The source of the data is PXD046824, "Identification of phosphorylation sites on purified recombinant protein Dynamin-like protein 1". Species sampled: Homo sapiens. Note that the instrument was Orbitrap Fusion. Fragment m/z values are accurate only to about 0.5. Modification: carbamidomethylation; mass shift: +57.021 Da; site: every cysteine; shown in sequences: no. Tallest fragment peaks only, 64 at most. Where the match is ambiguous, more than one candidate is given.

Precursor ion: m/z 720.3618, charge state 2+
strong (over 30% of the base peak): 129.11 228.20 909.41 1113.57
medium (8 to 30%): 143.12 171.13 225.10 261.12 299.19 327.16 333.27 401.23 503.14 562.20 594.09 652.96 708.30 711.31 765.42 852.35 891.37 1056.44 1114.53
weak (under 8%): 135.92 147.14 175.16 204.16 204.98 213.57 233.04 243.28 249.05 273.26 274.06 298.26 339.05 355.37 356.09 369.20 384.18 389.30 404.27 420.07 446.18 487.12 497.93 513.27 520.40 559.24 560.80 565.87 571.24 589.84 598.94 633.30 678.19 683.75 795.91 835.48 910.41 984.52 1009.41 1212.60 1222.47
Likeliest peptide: no peptide assigned